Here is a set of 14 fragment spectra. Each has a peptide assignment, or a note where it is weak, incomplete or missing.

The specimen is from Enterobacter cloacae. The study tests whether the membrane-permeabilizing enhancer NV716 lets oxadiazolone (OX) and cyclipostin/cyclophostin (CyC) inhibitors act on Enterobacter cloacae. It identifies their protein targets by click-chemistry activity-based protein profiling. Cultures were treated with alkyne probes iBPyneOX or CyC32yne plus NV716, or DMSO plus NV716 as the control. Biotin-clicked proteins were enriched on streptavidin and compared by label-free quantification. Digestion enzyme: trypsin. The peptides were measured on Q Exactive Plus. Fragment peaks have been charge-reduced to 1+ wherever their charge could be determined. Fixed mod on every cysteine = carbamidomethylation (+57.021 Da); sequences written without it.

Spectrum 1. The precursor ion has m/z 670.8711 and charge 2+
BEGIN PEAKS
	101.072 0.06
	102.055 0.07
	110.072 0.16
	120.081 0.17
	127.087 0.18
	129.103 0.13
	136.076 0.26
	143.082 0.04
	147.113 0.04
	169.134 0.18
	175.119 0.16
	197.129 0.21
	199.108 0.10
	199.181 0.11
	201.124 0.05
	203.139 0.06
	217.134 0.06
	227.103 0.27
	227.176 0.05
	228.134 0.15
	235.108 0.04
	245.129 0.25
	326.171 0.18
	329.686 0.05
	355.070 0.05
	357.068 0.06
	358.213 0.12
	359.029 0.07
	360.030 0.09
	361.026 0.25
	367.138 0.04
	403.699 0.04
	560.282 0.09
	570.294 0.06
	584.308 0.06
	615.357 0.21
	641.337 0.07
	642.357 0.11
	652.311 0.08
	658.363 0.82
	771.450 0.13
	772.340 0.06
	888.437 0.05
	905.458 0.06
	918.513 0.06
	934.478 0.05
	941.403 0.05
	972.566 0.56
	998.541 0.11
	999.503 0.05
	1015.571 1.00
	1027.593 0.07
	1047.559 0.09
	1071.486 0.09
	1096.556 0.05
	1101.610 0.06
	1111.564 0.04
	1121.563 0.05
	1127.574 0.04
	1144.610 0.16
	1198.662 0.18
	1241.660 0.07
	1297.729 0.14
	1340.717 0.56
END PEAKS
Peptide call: VPEPFIPK[+43.0058]SGAR (prob. 0.90)
Molecular formula: C61H97N17O17
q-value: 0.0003
Residues whose order the peaks leave open: P7-A11
Peak assignments:
* 102.055 = E immonium
* 120.081 = F immonium
* 169.134 = a2
* 175.119 = y1
* 197.129 = b2
* 326.171 = b3
* 329.686 = y6 2+
* 358.213 = PFI internal
* 570.294 = b5
* 584.308 = PEPFI internal
* 641.337 = y6-NH3
* 658.363 = y6
* 771.450 = y7
* 918.513 = y8
* 998.541 = y9-NH3
* 1015.571 = y9
* 1127.574 = y10-NH3
* 1144.610 = y10
* 1241.660 = y11

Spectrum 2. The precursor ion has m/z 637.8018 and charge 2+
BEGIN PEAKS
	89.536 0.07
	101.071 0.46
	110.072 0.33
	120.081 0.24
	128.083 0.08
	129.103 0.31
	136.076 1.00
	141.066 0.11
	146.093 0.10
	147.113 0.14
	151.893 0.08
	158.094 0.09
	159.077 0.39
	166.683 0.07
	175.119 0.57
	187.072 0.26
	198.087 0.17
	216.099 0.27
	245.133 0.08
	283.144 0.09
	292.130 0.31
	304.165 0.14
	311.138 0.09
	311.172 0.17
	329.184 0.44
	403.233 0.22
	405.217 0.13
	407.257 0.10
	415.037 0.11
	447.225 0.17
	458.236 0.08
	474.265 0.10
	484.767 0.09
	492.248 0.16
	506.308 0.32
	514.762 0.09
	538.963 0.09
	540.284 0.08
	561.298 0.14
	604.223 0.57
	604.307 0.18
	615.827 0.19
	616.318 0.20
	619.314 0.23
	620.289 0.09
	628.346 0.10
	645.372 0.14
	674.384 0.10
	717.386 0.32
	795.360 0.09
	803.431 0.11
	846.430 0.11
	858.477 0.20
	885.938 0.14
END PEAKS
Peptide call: GEQNELEK[+43.0058]ER (prob. 0.85)
Molecular formula: C50H83N17O22
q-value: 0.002
Residues whose order the peaks leave open: G1-E2, Q3-N4, E7-K8
Peak assignments:
* 101.071 = Q immonium
* 158.094 = y1-NH3
* 159.077 = a2
* 175.119 = y1
* 187.072 = b2
* 304.165 = y2
* 458.236 = y3-NH3
* 604.307 = y4
* 717.386 = y5
* 846.430 = y6

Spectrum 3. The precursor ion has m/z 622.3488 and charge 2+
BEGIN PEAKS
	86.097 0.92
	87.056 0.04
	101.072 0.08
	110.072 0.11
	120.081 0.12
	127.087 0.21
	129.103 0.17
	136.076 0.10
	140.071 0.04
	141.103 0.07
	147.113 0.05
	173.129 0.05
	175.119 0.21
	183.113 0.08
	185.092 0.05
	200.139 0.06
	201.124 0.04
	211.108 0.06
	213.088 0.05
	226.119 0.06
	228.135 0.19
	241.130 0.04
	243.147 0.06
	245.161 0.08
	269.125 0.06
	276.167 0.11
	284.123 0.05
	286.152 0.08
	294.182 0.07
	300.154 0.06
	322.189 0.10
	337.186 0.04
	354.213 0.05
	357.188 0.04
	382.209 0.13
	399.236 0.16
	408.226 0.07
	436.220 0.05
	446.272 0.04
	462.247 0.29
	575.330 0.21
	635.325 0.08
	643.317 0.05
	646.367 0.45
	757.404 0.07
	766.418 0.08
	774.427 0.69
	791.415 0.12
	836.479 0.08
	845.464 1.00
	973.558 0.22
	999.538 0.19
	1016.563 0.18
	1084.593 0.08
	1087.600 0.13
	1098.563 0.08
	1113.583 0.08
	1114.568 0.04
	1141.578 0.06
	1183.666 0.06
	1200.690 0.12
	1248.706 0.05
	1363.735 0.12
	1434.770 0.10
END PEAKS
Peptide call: INK[+43.0058]AQALWTR (prob. 0.90)
Molecular formula: C55H90N18O15
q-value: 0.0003
Residues whose order the peaks leave open: I1-N2
Peak assignments:
* 86.097 = L/I immonium
* 87.056 = N immonium
* 101.072 = Q immonium
* 175.119 = y1
* 200.139 = a2
* 211.108 = b2-NH3
* 228.135 = b2
* 243.147 = K[+43.0058]A internal
* 276.167 = y2
* 286.152 = NK[+43.0058] internal
* 357.188 = NK[+43.0058]A internal
* 382.209 = b3-NH3
* 399.236 = b3
* 462.247 = y3
* 575.330 = y4
* 646.367 = y5
* 757.404 = y6-NH3
* 774.427 = y6
* 845.464 = y7
* 999.538 = y8-NH3
* 1016.563 = y8
* 1113.583 = y9-NH3

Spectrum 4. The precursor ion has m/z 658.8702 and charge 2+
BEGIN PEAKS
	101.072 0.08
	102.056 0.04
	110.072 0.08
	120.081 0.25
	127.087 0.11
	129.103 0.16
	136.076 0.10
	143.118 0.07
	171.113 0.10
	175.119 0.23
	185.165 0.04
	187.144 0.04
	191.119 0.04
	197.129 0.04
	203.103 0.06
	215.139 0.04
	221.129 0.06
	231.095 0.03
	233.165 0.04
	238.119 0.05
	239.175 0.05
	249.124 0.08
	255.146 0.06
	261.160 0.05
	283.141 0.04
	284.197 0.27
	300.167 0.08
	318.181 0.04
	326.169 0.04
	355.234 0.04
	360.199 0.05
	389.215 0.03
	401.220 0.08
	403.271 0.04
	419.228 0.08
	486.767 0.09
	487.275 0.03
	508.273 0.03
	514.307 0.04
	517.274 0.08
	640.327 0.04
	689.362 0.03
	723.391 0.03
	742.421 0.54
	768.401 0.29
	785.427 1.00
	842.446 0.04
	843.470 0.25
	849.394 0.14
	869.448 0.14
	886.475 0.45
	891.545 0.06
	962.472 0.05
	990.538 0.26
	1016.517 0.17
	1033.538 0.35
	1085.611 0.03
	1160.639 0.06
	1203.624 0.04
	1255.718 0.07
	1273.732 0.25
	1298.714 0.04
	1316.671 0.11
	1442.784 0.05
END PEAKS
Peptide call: LGIFTPK[+43.0058]QVDR (prob. 0.90)
Molecular formula: C59H97N17O17
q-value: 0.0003
Residues whose order the peaks leave open: L1-G2, P6-K7, V9-D10
Peak assignments:
* 101.072 = Q immonium
* 120.081 = F immonium
* 143.118 = a2
* 171.113 = b2
* 175.119 = y1
* 221.129 = FT-CO internal
* 233.165 = IF-CO internal
* 249.124 = FT internal
* 261.160 = IF internal
* 284.197 = b3
* 300.167 = K[+43.0058]Q internal
* 318.181 = GIF internal
* 389.215 = y3
* 419.228 = GIFT internal
* 508.273 = y8-H2O 2+
* 517.274 = y4
* 768.401 = y6-NH3
* 785.427 = y6
* 869.448 = y7-NH3
* 886.475 = y7
* 1016.517 = y8-NH3
* 1033.538 = y8

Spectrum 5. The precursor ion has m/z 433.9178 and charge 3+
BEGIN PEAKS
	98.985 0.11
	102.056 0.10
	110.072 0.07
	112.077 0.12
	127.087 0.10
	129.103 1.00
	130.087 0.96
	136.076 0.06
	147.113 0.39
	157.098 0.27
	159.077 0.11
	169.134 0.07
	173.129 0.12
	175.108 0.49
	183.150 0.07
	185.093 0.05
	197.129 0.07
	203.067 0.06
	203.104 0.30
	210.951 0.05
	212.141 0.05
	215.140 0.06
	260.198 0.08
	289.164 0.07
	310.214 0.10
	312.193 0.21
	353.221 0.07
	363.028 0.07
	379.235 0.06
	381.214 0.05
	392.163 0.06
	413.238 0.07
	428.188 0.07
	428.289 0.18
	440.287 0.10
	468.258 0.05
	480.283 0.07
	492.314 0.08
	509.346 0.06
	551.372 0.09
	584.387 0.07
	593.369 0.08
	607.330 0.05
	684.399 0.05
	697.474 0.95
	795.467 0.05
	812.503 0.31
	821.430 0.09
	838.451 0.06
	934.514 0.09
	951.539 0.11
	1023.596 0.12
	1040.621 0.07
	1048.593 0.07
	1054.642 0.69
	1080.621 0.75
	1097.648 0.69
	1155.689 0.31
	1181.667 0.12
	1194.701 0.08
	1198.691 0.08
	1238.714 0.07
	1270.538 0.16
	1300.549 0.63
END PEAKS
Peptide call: TTGGK[+43.0058]DLRPALK (prob. 0.90)
Molecular formula: C55H98N18O18
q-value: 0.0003
Residues whose order the peaks leave open: G4-K5, P9-A10
Peak assignments:
* 129.103 = y1-H2O
* 130.087 = y1-NH3
* 147.113 = y1
* 159.077 = TG internal
* 175.108 = a2
* 185.093 = b2-H2O
* 203.104 = b2
* 260.198 = y2
* 428.289 = y4
* 584.387 = y5
* 697.474 = y6
* 812.503 = y7
* 1023.596 = y9-NH3
* 1040.621 = y9
* 1080.621 = y10-NH3
* 1097.648 = y10
* 1181.667 = y11-NH3
* 1198.691 = y11

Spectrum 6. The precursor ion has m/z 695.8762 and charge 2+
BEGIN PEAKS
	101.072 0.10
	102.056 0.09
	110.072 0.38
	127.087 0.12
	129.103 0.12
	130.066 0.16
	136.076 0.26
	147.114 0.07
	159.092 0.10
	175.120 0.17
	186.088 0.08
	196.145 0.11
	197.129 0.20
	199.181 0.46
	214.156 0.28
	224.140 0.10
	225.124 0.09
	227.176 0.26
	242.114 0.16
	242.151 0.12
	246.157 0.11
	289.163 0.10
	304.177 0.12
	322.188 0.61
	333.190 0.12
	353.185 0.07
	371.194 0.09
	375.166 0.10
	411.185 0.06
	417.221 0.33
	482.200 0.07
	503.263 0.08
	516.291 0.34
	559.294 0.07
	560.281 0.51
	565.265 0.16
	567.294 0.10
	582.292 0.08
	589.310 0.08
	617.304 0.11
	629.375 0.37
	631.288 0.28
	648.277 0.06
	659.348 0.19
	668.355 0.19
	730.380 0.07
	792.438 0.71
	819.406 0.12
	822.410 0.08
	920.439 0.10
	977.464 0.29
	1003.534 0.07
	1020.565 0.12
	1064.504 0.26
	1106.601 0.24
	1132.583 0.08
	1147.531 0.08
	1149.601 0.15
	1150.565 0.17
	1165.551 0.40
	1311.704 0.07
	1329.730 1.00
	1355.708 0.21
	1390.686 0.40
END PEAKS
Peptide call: QLEGK[+43.0058]YLVQNR (prob. 0.90)
Molecular formula: C60H99N19O19
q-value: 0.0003
Residues whose order the peaks leave open: Q1-L2, G4-K5
Peak assignments:
* 101.072 = a1
* 102.056 = E immonium
* 136.076 = Y immonium
* 175.120 = y1
* 214.156 = a2
* 224.140 = b2-H2O
* 225.124 = b2-NH3
* 242.151 = b2
* 289.163 = y2
* 353.185 = b3-H2O
* 371.194 = b3
* 411.185 = b4-NH3
* 417.221 = y3
* 516.291 = y4
* 582.292 = b5-NH3
* 629.375 = y5
* 792.438 = y6
* 1003.534 = y8-NH3
* 1020.565 = y8
* 1132.583 = y9-NH3
* 1149.601 = y9

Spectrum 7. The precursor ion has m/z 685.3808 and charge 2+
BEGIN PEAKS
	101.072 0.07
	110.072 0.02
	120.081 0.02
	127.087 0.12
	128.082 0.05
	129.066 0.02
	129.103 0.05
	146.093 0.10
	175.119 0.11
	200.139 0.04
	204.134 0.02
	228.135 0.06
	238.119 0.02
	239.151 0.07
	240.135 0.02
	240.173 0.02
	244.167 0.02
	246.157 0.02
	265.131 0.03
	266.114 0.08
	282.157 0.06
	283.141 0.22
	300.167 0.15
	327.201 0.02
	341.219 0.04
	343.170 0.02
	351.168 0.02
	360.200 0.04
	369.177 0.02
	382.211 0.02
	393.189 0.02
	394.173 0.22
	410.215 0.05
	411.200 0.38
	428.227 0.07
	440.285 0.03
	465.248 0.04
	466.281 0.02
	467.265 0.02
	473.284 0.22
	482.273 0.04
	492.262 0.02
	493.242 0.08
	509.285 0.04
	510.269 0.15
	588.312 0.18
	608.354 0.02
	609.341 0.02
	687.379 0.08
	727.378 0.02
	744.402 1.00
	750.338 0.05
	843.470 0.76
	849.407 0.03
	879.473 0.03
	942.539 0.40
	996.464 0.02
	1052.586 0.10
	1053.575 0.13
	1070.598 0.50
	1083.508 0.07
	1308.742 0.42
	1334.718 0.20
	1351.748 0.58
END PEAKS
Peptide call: QK[+43.0058]QVVGVDINAR (prob. 0.90)
Molecular formula: C57H100N20O19
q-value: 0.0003
Residues whose order the peaks leave open: Q1-K2
Peak assignments:
* 101.072 = a1
* 175.119 = y1
* 200.139 = QV-CO internal
* 228.135 = QV internal
* 246.157 = y2
* 282.157 = b2-H2O
* 283.141 = b2-NH3
* 300.167 = b2
* 327.201 = QVV internal
* 343.170 = y3-NH3
* 360.200 = y3
* 410.215 = b3-H2O
* 411.200 = b3-NH3
* 428.227 = b3
* 473.284 = y4
* 509.285 = b4-H2O
* 510.269 = b4-NH3
* 588.312 = y5
* 608.354 = b5-H2O
* 609.341 = b5-NH3
* 687.379 = y6
* 727.378 = y7-NH3
* 744.402 = y7
* 843.470 = y8
* 879.473 = b8-H2O
* 942.539 = y9
* 1052.586 = y10-H2O
* 1053.575 = y10-NH3
* 1070.598 = y10

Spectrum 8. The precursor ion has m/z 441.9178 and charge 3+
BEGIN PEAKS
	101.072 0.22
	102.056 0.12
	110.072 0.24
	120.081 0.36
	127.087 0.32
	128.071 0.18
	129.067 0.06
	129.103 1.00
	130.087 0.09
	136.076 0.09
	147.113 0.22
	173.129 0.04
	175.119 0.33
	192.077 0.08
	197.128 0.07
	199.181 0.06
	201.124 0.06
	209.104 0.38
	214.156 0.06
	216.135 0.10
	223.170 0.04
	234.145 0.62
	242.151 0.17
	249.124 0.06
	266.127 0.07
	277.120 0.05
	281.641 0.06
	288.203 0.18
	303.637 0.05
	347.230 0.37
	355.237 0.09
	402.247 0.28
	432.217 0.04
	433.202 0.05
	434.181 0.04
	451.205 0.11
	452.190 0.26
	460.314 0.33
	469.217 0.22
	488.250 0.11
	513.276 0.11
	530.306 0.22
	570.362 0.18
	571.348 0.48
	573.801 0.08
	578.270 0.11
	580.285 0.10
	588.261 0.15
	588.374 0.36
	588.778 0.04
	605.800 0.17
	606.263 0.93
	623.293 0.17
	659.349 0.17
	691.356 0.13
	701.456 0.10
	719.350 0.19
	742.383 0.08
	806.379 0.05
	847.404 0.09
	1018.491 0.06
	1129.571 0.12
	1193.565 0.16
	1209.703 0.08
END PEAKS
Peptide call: no confident match

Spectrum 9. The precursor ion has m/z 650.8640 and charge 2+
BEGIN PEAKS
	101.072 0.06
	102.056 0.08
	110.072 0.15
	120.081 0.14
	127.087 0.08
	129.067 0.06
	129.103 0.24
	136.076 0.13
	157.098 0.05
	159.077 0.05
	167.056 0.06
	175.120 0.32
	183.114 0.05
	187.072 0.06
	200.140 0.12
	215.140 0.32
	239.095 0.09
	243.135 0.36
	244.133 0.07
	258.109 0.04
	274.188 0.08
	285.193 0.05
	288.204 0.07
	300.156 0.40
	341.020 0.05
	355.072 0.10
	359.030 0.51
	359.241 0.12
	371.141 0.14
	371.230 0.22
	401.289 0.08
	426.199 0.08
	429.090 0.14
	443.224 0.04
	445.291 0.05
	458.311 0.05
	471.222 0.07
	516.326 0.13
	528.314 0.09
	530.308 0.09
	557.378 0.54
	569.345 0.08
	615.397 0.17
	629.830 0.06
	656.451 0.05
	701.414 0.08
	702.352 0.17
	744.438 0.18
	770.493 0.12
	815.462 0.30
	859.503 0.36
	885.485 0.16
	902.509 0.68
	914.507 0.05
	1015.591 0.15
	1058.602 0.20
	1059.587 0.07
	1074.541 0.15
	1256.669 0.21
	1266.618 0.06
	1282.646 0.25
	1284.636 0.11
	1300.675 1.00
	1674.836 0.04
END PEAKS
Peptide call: LEGVSAEVAK[+43.0058]VR (prob. 0.90)
Molecular formula: C55H97N17O19
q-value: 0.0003
Residues whose order the peaks leave open: L1-E2, S5-A6
Peak assignments:
* 102.056 = E immonium
* 175.120 = y1
* 215.140 = a2
* 243.135 = b2
* 274.188 = y2
* 300.156 = b3
* 445.291 = y3
* 516.326 = y4
* 615.397 = y5
* 744.438 = y6
* 885.485 = y8-NH3
* 902.509 = y8
* 1058.602 = y10

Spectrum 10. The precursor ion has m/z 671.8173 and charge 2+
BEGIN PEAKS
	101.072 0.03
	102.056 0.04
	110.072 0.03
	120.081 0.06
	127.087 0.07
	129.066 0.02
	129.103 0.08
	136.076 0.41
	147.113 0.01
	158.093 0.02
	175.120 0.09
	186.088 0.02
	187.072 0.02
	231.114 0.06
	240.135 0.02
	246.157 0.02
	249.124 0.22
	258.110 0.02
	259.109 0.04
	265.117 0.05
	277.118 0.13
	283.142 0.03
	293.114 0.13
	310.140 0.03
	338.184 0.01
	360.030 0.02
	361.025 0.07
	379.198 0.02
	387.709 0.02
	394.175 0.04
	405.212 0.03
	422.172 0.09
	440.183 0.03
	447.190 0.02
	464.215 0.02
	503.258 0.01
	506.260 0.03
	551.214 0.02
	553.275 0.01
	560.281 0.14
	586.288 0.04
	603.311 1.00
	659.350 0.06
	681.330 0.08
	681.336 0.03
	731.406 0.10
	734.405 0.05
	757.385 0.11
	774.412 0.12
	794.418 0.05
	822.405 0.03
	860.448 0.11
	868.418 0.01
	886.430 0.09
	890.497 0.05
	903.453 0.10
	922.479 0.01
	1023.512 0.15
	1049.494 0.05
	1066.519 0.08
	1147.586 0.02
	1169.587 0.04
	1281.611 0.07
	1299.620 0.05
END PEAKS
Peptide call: EFYEK[+43.0058]PTTER (prob. 0.90)
Molecular formula: C59H87N15O21
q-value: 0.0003
Residues whose order the peaks leave open: E1-F2, T8-E9
Peak assignments:
* 102.056 = a1
* 120.081 = F immonium
* 136.076 = Y immonium
* 158.093 = y1-NH3
* 175.120 = y1
* 249.124 = a2
* 259.109 = b2-H2O
* 265.117 = YE-CO internal
* 277.118 = b2
* 293.114 = YE internal
* 379.198 = y6-NH3 2+
* 387.709 = y6 2+
* 405.212 = y3
* 422.172 = b3-H2O
* 440.183 = b3
* 464.215 = YEK[+43.0058] internal
* 506.260 = y4
* 551.214 = b4-H2O
* 586.288 = y5-NH3
* 603.311 = y5
* 757.385 = y6-NH3
* 774.412 = y6
* 886.430 = y7-NH3
* 903.453 = y7
* 1049.494 = y8-NH3
* 1066.519 = y8

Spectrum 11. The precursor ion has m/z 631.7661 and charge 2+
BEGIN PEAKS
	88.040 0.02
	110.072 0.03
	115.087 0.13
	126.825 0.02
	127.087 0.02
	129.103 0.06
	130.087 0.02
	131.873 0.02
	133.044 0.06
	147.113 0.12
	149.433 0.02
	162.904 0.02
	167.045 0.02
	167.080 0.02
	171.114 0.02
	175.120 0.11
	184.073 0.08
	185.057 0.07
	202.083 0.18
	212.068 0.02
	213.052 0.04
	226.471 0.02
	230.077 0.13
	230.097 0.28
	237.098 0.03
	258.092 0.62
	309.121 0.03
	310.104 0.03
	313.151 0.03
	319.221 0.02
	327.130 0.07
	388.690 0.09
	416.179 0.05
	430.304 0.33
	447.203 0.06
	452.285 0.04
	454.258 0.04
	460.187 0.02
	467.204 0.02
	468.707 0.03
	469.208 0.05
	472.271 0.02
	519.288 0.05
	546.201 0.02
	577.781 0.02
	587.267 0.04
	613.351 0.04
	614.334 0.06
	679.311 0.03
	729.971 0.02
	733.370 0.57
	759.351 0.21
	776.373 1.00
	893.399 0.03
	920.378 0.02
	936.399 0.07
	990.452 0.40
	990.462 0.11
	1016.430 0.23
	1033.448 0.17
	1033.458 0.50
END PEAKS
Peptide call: NDPCPCGSGK[+43.0058]K (prob. 0.85)
Molecular formula: C48H79N17O19S2
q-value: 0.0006
Residues whose order the peaks leave open: N1-D2, P5-C6, G7-K10
Peak assignments:
* 88.040 = D immonium
* 129.103 = y1-H2O
* 130.087 = y1-NH3
* 133.044 = C(cam) immonium
* 147.113 = y1
* 202.083 = a2
* 212.068 = b2-H2O
* 213.052 = b2-NH3
* 230.077 = b2
* 230.097 = PC-CO internal
* 258.092 = PC internal
* 309.121 = b3-H2O
* 310.104 = b3-NH3
* 327.130 = b3
* 388.690 = y7 2+
* 460.187 = y8-NH3 2+
* 468.707 = y8 2+
* 519.288 = y5
* 759.351 = y7-NH3
* 776.373 = y7
* 936.399 = y8
* 1016.430 = y9-NH3
* 1033.458 = y9

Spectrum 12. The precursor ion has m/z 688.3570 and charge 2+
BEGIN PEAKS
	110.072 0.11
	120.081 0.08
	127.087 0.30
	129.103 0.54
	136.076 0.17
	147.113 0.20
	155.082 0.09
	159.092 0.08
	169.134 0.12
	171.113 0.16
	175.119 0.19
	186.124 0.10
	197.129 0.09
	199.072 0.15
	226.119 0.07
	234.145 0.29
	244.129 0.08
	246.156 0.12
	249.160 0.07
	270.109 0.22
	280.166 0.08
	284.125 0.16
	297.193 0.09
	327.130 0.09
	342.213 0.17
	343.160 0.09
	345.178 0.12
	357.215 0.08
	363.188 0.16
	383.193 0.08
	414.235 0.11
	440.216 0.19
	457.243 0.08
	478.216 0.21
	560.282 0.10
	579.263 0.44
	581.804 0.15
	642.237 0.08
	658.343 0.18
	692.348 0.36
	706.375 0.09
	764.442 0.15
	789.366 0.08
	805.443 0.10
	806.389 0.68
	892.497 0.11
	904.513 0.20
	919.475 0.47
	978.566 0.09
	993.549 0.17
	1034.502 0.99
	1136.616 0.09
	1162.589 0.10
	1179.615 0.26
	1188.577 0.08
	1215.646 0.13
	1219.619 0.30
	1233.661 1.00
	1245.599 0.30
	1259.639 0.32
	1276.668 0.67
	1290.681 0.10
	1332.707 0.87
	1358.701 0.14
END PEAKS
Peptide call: unidentified

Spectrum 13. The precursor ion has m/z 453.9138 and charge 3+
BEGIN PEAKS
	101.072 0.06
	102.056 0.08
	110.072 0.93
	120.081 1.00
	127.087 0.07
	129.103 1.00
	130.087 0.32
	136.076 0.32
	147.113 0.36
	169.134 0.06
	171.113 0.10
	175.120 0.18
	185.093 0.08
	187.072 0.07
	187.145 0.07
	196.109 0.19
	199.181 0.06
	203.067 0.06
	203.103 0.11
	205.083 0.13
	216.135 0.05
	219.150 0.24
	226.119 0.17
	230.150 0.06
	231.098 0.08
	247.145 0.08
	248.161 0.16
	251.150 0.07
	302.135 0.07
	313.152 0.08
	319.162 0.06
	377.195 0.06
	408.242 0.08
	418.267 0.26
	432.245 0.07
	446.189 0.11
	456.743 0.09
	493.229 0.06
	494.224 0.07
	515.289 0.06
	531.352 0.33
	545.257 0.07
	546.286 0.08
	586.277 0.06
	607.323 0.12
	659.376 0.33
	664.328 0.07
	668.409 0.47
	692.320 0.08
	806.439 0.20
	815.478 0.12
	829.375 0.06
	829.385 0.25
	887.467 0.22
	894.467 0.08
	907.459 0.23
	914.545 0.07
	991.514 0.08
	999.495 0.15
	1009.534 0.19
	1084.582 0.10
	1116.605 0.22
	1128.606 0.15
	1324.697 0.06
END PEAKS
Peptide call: [+27.9949]-SKSDVFHLGLTK (prob. 0.75) / S[+27.9949]KSDVFHLGLTK (prob. 0.10)
The site of the modification is ambiguous.
Peak assignments, assuming the first:
* 110.072 = H immonium
* 120.081 = F immonium
* 129.103 = y1-H2O
* 130.087 = y1-NH3
* 147.113 = y1
* 171.113 = LG internal
* 203.067 = SD internal
* 216.135 = a2
* 219.150 = VF-CO internal
* 226.119 = b2-H2O
* 230.150 = y2-H2O
* 247.145 = VF internal
* 248.161 = y2
* 251.150 = HL internal
* 302.135 = SDV internal
* 313.152 = b3-H2O
* 408.242 = y7 2+
* 418.267 = y4
* 446.189 = b4
* 515.289 = y9 2+
* 531.352 = y5
* 545.257 = b5
* 664.328 = a6
* 668.409 = y6
* 692.320 = b6
* 815.478 = y7
* 829.385 = b7
* 914.545 = y8
* 999.495 = b9
* 1116.605 = y10

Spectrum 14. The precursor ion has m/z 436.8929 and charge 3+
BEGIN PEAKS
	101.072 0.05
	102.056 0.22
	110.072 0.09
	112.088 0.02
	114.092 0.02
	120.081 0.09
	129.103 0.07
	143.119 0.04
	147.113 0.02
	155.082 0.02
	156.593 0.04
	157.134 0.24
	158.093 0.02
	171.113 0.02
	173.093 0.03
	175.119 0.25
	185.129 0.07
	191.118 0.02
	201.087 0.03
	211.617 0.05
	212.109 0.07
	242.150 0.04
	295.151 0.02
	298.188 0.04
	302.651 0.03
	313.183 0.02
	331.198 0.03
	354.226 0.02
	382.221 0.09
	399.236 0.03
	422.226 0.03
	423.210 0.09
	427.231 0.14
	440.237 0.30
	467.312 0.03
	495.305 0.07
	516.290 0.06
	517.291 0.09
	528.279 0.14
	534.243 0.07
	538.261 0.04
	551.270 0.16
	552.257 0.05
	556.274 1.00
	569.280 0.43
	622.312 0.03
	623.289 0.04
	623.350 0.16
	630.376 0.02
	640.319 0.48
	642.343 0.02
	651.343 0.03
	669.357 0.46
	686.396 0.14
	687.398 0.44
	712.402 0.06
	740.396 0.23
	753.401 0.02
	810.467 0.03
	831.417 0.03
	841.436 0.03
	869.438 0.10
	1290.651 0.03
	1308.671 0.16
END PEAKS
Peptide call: [+27.9949]-LREEIAEQHR (prob. 0.90)
Molecular formula: C54H89N19O19
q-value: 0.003
Residues whose order the peaks leave open: L1-R2
Peak assignments:
* 101.072 = Q immonium
* 102.056 = E immonium
* 110.072 = H immonium
* 112.088 = R-NH3 immonium
* 114.092 = a1
* 156.593 = y2 2+
* 157.134 = IA-CO internal
* 158.093 = y1-NH3
* 173.093 = AE-CO internal
* 175.119 = y1
* 185.129 = IA internal
* 201.087 = AE internal
* 212.109 = y3-NH3 2+
* 295.151 = y2-NH3
* 298.188 = b2
* 399.236 = a3
* 422.226 = y3-H2O
* 423.210 = y3-NH3
* 427.231 = b3
* 440.237 = y3
* 528.279 = a4
* 538.261 = b4-H2O
* 551.270 = y4-H2O
* 552.257 = y4-NH3
* 556.274 = b4
* 569.280 = y4
* 622.312 = y5-H2O
* 623.289 = y5-NH3
* 640.319 = y5
* 651.343 = b5-H2O
* 669.357 = b5
* 712.402 = a6
* 740.396 = b6
* 753.401 = y6
* 869.438 = b7
* 1308.671 = precursor